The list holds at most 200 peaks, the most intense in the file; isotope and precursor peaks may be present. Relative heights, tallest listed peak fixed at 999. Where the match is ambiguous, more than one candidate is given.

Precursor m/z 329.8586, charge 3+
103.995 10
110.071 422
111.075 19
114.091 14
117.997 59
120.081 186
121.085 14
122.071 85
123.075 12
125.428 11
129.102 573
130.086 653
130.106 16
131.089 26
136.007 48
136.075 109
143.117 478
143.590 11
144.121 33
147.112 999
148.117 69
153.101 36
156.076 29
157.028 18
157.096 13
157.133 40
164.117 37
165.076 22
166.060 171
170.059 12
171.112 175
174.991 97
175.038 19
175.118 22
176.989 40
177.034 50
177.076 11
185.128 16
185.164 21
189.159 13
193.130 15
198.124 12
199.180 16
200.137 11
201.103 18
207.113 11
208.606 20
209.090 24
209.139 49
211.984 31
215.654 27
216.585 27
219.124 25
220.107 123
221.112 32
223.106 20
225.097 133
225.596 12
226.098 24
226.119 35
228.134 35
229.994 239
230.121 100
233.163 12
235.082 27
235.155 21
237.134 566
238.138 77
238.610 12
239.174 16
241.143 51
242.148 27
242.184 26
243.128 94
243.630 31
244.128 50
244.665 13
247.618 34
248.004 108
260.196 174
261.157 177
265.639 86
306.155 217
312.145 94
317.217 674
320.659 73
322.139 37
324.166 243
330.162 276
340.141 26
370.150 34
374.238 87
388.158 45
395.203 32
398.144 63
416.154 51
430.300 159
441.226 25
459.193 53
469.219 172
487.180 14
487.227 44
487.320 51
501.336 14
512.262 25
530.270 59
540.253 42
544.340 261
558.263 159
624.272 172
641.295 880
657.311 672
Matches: {"VHSYAIGLK": "secure, 99%"}
Mods: none | Elemental formula: C46H74N12O12 | Precursor error: -1.0 ppm | Intensity explained: 56% | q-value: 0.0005 | Source protein: asparagine synthase (glutamine-hydrolyzing) (DASC09_063260, A0AAV5QWQ5) | Protein positions: 280-288 | Measured neutral mass: 986.554 Da | Order taken from the database: V1-H2
Marked peaks:
  110.071 Imm-H
  111.075 Imm-H 13C
  129.102 y1-H2O
  130.086 y1-NH3
  130.106 y1-H2O 13C
  131.089 y1-NH3 13C
  136.075 Imm-Y
  143.117 int(IG-CO)
  144.121 int(IG-CO) 13C
  147.112 y1
  148.117 y1 13C
  157.133 int(AI-CO)
  171.112 int(IG)
  185.128 int(AI)
  209.139 a2
  215.654 y4++
  219.124 b2-H2O
  225.097 int(HS)
  226.098 int(HS) 13C
  237.134 b2
  238.138 b2 13C
  242.148 int(AIG)
  242.184 y2-H2O
  260.196 y2
  306.155 b3-H2O
  317.217 y3
  322.139 int(SYA)
  324.166 b3
  370.150 int(HSY-H2O)
  388.158 int(HSY)
  430.300 y4
  459.193 int(HSYA)
  469.219 b4-H2O
  487.227 b4
  501.336 y5
  530.270 a5
  540.253 b5-H2O
  558.263 b5

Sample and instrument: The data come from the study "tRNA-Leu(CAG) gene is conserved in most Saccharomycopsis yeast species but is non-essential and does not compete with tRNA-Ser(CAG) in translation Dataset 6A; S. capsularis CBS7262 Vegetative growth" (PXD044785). This sample is of Saccharomycopsis capsularis origin. Recorded for this sample: strain: CBS7262; material: cells; time: vegetative growth, 3 days; medium: YPD agar. Digestion of the proteins employed trypsin. Acquisition instrument: Q Exactive. Fragment peaks have been charge-reduced to 1+ wherever their charge could be determined.